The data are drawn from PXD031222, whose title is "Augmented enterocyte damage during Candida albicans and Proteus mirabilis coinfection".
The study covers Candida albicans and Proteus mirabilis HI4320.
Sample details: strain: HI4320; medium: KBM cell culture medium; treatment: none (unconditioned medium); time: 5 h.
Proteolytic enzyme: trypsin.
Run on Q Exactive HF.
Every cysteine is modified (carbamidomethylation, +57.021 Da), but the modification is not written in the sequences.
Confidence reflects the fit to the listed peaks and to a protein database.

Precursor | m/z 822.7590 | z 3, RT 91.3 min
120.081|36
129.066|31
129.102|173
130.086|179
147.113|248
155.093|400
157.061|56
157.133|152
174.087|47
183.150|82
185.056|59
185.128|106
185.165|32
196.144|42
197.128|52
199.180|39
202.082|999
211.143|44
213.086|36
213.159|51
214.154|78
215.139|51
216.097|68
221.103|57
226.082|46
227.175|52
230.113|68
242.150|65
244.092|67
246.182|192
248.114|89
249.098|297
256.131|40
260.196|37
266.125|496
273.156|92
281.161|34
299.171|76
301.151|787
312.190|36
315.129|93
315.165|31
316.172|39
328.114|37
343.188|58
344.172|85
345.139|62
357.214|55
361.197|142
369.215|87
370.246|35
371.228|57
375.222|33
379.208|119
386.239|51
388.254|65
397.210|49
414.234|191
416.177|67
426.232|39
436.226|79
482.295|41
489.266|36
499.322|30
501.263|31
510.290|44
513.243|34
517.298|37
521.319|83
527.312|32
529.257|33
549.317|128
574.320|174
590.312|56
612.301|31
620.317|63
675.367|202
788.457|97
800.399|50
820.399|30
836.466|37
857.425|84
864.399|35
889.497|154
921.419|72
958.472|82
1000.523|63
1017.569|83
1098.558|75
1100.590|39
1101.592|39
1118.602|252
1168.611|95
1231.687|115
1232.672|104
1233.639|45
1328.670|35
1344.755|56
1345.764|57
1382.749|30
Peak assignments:
- y1+ +K, 147.113
- y2+ +V, 246.182
- y3+ +E, 375.222
- y4+ +N, 489.266
- y5+ +T, 590.312
- y7+ +TE, 820.399
- b2+ +HQ, 266.125
- b3+ +I, 379.208
- b4+ +G, 436.226
- b5+ +L, 549.317
- y1-H2O+, 129.102
- y1-NH3+, 130.086
- y3-H2O+, 357.214
- b2-H2O+, 248.114
- b2-NH3+, 249.098
- b3-H2O+, 361.197
- b7-H2O++, 343.188
- a5+, 521.319
- precursor++, 1233.639
- int(QIG), 299.171
- int(ETN), 345.139
- int(PGSDR), 513.243
- imm. F, 120.081
Leading candidate: HQIGLPGSDRPIIFDTETNEVK
Confidence: probable, 90%
Chemical formula: C108H172N30O36; Theoretical neutral mass: 2465.2551 Da; Explained intensity: 28%; Bonds covered: 10 of 21; Protein match: Phage protein (PMI3474, B4F2P1); Taxon: Proteus mirabilis
Another precursor seems to contribute: AIIDPLTGPM(+15.99)PYQGR (2+), giving b2+ 185.128, b5+ 510.290, y5+ 620.317, y7+ 864.399, y8+ 921.419